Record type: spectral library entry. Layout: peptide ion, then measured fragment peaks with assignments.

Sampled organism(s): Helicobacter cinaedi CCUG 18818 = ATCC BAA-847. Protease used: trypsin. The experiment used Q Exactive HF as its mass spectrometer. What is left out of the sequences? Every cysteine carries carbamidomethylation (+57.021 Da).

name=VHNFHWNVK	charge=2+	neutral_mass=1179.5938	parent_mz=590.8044
mass|RelativeIntensity|annotation
110.0716|777|immonium H
129.1025|295|y1-18
130.0862|186|y1-17
136.0759|91|
147.1127|296|y1
159.0918|121|immonium W
164.1188|117|
166.0611|613|
209.1400|278|a2
220.1076|426|
237.1344|999|b2
246.1817|161|y2
252.1087|135|internal HN
301.1292|169|internal WN
324.1461|84|internal HW
351.1772|241|b3
360.2242|181|y3
381.1691|103|
399.1767|316|internal HNF
418.6816|282|
454.2206|70|
468.2177|289|b7^2
532.7552|69|y8-17^2
536.2381|98|internal HNFH
537.2542|85|internal HWNV
541.2701|343|y8^2
546.3051|325|y4
585.2552|175|internal NFHW
635.3011|145|b5
683.3656|195|y5
684.3528|102|
699.2980|205|
770.3733|67|
798.3710|180|
830.4337|194|y6
831.4265|67|
836.3620|94|
927.4419|112|y7-17
935.4274|151|b7
944.4742|484|y7
END
Match confidence: 0.99

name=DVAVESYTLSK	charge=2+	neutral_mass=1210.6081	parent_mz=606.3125
mass|RelativeIntensity|annotation
110.0715|75|
127.0868|52|
129.1023|81|y1-18
136.0756|51|immonium Y
142.0863|62|
143.1181|194|internal VA-28
147.1132|51|y1
169.0972|32|
171.1128|81|internal VA
175.1193|38|
187.1078|999|a2
201.1237|31|internal LS
215.1027|545|b2
215.1397|25|internal TL
226.1552|34|
229.1189|30|internal VE
234.1453|139|y2
286.1395|333|b3
304.0024|32|
334.1409|33|internal SYT-18
345.2242|22|
347.2292|105|y3
352.1490|48|internal SYT
445.1696|61|
447.2264|31|
448.2762|106|y4
463.1851|47|
481.1945|33|internal ESYT
557.3804|40|
576.2656|34|
611.3404|56|y5
670.4631|26|
698.3721|194|y6
784.4987|35|
809.4070|74|y7-18
827.4144|372|y7
926.4832|183|y8
976.5624|45|
979.5099|32|y9-18
997.5218|253|y9
END
Match confidence: 0.99

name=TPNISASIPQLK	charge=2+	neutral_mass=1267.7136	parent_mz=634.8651
mass|RelativeIntensity|annotation
110.0716|186|
120.0809|211|
129.1024|590|y1-18
130.0866|107|y1-17
136.0758|195|
143.1181|67|
147.1127|214|y1
171.1132|184|a2
173.1286|84|internal IS-28
175.1188|115|
183.1497|111|
198.1239|64|internal PQ-28
199.1081|285|b2
199.1808|116|
200.1389|145|internal NI-28
201.1235|68|internal IS
212.1034|243|internal PN
214.9603|68|
215.1396|61|
226.1190|329|internal PQ
228.1346|73|internal NI
260.1964|176|y2
297.1187|61|
304.0339|79|
313.1511|124|b3
325.1877|111|internal PNI
339.2043|165|internal IPQ
398.2406|135|a4
426.2347|75|b4
485.3082|999|y4
598.3902|88|y5
653.3224|64|b7-18
685.4236|101|y6
756.4549|122|y7
771.4422|61|
843.4962|384|y8
927.4544|70|
956.5778|93|y9
1040.5458|67|
1070.6096|100|y10
END
Match confidence: 0.99

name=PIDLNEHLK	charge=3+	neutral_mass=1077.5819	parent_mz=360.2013
mass|RelativeIntensity|annotation
102.0553|178|immonium E
107.0495|92|
110.0716|810|immonium H
120.0809|170|
129.1026|706|y1-18
130.0864|307|y1-17
136.0757|111|
147.1126|436|y1
157.1334|135|
175.1192|248|
183.1127|172|
183.1491|971|a2
199.1799|234|
201.1233|999|internal ID-28
211.1446|199|b2
223.1558|191|internal HL-28
229.1186|263|internal ID
249.0986|199|internal EH-18
251.1502|385|internal HL
260.1980|235|y2
267.1082|231|internal EH
304.0146|189|
326.1714|805|b3
345.2239|217|
363.1409|108|internal NEH-18
381.1509|199|internal NEH
397.2554|359|y3
411.2617|94|
456.2937|166|
494.2350|183|internal LNEH
508.2877|141|y4-18
526.2997|208|y4
609.2623|180|
623.3135|147|y5-17
640.3429|559|y5
694.3525|97|
722.3467|208|
753.4207|215|y6
851.4250|140|y7-17
868.4547|479|y7
END
Match confidence: 0.99

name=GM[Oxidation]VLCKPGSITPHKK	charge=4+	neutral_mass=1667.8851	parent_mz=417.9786
mass|RelativeIntensity|annotation
110.0717|87|immonium H
113.0711|135|
124.0393|999|
129.1022|790|y1-18
133.0429|103|immonium C(cam)
141.0656|337|b2-64
147.1122|84|y1
155.0814|85|internal PG
185.1646|297|internal VL-28
188.0373|333|
205.0639|494|b2
212.1382|115|
213.1601|71|internal VL
235.1187|231|internal PH
240.1345|96|b3-64
242.1137|70|internal PGS
255.1626|123|y4^2
266.1607|176|internal HK
271.1218|184|
272.1049|180|
274.1220|158|internal LC
275.2067|197|y2
289.1320|287|internal CK
304.1319|118|b3
322.1913|105|y9^3
353.2189|80|y6-18^2
363.2126|169|internal PHK
401.9791|68|precursor-64^4
412.2670|193|y3
473.7782|123|y9-18^2
482.7821|247|y9^2
509.3193|513|y4
546.8285|108|y10^2
610.3649|171|y5
626.8440|164|y11^2
683.3851|69|y12^2
818.4500|184|
836.4578|74|
867.5025|156|y8
964.5557|645|y9
END
Match confidence: 0.99